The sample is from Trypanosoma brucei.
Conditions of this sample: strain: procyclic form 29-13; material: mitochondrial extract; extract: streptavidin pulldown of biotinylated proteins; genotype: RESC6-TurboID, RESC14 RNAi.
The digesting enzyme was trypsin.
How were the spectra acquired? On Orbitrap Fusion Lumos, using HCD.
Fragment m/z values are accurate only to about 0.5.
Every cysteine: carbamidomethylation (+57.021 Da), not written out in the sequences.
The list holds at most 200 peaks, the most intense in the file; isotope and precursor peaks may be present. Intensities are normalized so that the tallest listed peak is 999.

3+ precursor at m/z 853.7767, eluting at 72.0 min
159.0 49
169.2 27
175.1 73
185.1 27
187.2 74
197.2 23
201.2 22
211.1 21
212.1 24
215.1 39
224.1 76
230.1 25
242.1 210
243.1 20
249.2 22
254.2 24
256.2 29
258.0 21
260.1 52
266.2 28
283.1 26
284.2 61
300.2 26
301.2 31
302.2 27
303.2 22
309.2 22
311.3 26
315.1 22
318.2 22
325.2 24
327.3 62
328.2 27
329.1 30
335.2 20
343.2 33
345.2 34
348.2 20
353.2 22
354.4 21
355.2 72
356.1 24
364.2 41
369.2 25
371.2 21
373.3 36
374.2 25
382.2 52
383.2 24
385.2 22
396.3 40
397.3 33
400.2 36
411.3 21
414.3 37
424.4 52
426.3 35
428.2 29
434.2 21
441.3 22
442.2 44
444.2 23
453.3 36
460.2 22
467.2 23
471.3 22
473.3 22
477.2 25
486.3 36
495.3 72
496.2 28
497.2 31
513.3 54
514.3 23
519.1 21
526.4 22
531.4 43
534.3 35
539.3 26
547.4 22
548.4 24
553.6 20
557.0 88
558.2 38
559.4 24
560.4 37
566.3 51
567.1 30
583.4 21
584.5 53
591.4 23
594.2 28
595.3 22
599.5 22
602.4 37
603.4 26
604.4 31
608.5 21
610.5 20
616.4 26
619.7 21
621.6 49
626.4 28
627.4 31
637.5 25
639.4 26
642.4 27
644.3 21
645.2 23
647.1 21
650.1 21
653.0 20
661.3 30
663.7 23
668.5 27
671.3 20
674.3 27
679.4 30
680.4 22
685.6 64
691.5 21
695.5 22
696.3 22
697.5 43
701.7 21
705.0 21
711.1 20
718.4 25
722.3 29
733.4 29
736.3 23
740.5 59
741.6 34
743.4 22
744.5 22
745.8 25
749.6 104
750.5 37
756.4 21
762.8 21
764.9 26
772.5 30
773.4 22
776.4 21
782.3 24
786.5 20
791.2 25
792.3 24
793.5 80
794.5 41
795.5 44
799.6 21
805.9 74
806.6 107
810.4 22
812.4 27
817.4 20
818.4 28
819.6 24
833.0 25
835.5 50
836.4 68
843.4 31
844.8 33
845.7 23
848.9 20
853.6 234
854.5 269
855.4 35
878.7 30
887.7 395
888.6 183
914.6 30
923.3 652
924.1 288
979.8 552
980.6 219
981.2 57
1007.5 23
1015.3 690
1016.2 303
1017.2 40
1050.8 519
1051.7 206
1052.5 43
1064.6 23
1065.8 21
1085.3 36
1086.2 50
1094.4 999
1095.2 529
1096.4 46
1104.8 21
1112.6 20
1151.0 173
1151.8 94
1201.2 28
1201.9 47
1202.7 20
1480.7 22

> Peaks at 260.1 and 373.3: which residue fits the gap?
The gap equals 113.2 and corresponds to leucine or isoleucine (L/I), which has a residue mass of 113.1.

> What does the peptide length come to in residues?
A total of 22 residues.

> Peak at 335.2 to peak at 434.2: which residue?
The residue matching the gap of 99.0 is valine (V), residue mass 99.1.

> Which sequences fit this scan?
ASTLSAALAYLQQEYRPYVVCR
Probability: 0.99

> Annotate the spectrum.
1094.4  y18²⁺
1015.3  y16²⁺
923.3  y14²⁺
979.8  y15²⁺
1050.8  y17²⁺
887.7  y13²⁺
242.1  b3-H2O
1151.0  y19²⁺
749.6  y11²⁺
557.0  y8²⁺
793.5  y6
175.1  y1
260.1  b3
794.5  y6 isotope
602.4  b7
373.3  b4
460.2  b5
696.3  y5
434.2  y3
786.5  b9
335.2  y2
1112.6  y8